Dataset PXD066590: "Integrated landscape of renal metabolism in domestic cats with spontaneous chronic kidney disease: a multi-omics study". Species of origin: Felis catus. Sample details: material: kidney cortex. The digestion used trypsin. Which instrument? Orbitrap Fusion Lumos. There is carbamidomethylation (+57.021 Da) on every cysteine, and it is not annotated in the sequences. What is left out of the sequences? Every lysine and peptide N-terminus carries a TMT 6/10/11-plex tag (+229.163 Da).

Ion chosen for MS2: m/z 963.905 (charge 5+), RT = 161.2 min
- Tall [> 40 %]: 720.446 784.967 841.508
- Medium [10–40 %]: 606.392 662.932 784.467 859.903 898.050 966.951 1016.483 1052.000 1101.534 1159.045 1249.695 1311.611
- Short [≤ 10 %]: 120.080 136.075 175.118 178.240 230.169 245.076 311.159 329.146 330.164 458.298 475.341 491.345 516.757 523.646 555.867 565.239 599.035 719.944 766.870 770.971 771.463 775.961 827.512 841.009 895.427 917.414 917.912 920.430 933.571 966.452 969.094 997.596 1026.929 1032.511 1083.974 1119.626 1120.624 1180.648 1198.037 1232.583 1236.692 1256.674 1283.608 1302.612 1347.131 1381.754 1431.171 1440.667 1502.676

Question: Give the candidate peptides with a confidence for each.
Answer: LKPALETLDELLAAGEAGTFDVAVVDADKENCAAYYER (prob. 0.99)

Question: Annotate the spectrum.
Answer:
- 120.080: imm(F)
- 136.075: imm(Y)
- 175.118: y1
- 230.169: whole tag
- 245.076: int. DE
- 329.146: int. AAGE
- 330.164: int. TLD
- 491.345: b5²⁺
- 555.867: b6²⁺
- 606.392: b7²⁺
- 662.932: b8²⁺
- 720.446: b9²⁺
- 766.870: y10²⁺
- 775.961: b10-H2O²⁺
- 784.967: b10²⁺
- 841.508: b11²⁺
- 859.903: y12²⁺
- 898.050: b12²⁺
- 917.414: y13²⁺
- 917.912: y13²⁺ 13C
- 933.571: b13²⁺
- 966.951: y14²⁺
- 969.094: b14²⁺
- 997.596: b15²⁺
- 1016.483: y15²⁺
- 1052.000: y16²⁺
- 1101.534: y17²⁺
- 1159.045: y18²⁺
- 1232.583: y19²⁺
- 1302.612: y21-H2O²⁺
- 1311.611: y21²⁺
- 1347.131: y22²⁺
- 1431.171: y24-H2O²⁺

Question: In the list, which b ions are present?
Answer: b5, b6, b7, b8, b9, b10, b11, b12, b13, b14 and b15.

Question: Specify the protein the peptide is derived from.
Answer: Catechol-O-methyltransferase domain containing 1 (COMTD1, A0ABI7ZHH1), residues 160 to 197.

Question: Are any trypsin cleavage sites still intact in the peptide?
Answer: Uncut after K29; total 1.

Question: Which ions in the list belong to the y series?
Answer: y1, y10, y12, y13, y14, y15, y16, y17, y18, y19, y21 and y22.